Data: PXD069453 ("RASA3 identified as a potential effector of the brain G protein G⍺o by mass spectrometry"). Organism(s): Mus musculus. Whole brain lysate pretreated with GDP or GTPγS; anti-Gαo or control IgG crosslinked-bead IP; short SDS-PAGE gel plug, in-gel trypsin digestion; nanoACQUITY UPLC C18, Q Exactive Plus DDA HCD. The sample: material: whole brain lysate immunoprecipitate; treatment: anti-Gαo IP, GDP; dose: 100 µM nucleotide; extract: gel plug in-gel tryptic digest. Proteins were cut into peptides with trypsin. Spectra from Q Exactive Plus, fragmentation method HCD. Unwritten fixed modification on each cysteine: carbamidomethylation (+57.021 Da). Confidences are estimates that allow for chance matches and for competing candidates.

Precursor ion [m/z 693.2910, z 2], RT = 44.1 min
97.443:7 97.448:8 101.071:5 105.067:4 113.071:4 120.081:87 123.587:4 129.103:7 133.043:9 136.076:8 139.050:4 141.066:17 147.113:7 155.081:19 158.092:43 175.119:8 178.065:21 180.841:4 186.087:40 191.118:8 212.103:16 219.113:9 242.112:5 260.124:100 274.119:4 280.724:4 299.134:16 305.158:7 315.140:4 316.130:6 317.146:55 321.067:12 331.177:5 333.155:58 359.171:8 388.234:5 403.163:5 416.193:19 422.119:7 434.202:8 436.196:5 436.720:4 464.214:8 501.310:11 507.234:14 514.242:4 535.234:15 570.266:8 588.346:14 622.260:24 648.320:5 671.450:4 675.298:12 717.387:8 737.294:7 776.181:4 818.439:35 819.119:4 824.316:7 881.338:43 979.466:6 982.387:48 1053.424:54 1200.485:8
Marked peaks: 175.12 is y1, 436.20 is y3, 507.23 is y4, 622.26 is y5, 737.29 is y6, 824.32 is y7, 881.34 is y8, 982.39 is y9, 1053.42 is y10, 1200.49 is y11, 186.09 is b2, 333.16 is b3, 316.13 is b3-NH3, 158.09 is a2, 305.16 is a3, 191.12 is int(AF-CO), 219.11 is int(AF), 317.15 is int(ATGS), 120.08 is immonium F, 133.04 is immonium C(cam)
First choice: NAFATGSDDATCR 99%
Chemical formula: C54H84N18O23S; Precursor error: -0.2 ppm; Share of listed intensity explained: 53%; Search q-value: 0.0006; From protein: Guanine nucleotide-binding protein G(I)/G(S)/G(T) subunit beta-1 (Gnb1, P62874); Taxon: Mus musculus; Peptide ends: one end was not made by the enzyme; Order not shown by the fragments: N1-A2, T11-C12